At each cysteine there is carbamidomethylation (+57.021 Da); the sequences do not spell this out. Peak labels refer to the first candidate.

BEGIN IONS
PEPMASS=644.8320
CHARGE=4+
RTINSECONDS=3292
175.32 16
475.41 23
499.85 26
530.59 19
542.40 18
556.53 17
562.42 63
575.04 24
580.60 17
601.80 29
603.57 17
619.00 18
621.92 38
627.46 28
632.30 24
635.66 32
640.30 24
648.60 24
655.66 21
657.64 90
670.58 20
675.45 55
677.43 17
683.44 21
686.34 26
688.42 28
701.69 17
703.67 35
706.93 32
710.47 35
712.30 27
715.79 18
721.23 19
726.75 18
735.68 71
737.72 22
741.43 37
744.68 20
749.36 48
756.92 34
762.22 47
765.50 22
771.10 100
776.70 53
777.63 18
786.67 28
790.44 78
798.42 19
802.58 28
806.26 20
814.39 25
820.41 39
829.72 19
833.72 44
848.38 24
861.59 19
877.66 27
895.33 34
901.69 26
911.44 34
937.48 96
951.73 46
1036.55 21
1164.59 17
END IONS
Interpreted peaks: 175.32 y1, 475.41 y4, 562.42 y5, 675.45 y6, 790.44 y7, 937.48 y8, 1036.55 y9, 1164.59 y11, 632.30 y12++, 741.43 b7, 798.42 b8, 621.92 b12++, 657.64 b13++, 706.93 b14++, 735.68 b15++, 771.10 b16++, 820.41 b17++, 951.73 b19++, 701.69 b21+++, 648.60 b13-H2O++
First choice: LQKRGTGGVDTEAVGAVFDISNADR
Probability: 0.99
Mods: none
Chemical formula: C108H178N34O39
Explained intensity: 44%
Protein's organism: Pogona vitticeps
Precursor neutral mass: 2575.299 Da

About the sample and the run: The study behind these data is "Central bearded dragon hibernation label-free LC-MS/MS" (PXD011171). organism=Pogona vitticeps. The digesting enzyme was trypsin. Instrument | Orbitrap Fusion Lumos. The fragment scans are low resolution (about ±0.5 m/z).